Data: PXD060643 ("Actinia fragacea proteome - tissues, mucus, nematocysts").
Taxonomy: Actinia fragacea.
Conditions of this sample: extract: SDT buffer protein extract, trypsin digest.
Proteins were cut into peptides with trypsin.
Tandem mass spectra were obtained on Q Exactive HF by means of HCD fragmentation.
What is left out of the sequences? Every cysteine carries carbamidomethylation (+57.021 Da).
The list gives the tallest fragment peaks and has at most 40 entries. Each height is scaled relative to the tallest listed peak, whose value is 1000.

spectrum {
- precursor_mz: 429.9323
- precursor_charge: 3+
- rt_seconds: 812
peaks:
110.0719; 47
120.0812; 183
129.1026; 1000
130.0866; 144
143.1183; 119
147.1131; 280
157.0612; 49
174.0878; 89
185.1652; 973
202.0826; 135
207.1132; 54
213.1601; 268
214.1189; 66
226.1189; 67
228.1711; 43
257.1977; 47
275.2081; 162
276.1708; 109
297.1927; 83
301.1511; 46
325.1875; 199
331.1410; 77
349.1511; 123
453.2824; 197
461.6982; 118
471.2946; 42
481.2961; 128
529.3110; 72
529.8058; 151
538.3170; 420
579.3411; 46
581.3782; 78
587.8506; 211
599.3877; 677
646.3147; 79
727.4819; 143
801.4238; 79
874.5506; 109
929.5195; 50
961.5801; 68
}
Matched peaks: 147.1131: y1; 275.2081: y2; 599.3877: y6; 727.4819: y7; 874.5506: y8; 961.5801: y9; 481.2961: y9++; 538.3170: y10++; 587.8506: y11++; 213.1601: b2; 129.1026: y1-H2O; 130.0866: y1-NH3; 257.1977: y2-H2O; 529.3110: y10-H2O++; 529.8058: y10-NH3++; 579.3411: y11-NH3++; 185.1652: a2; 174.0878: int NS-CO; 202.0826: int NS; 214.1189: int VN; 226.1189: int PGA; 228.1711: int VK; 276.1708: int FK; 301.1511: int VNS; 325.1875: int PGAV; 331.1410: int NSF-H2O; 349.1511: int NSF; 453.2824: int PGAVK; 120.0812: Imm-F
Candidate: IVNSFKPGAVKK
Conf.: very high
Modifications: none
Elemental formula: C60H102N16O15
Precursor error: +3.1 ppm
Explained intensity: 89%
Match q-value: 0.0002
Precursor neutral mass: 1286.775 Da
Stretches of unproven order: P7-V10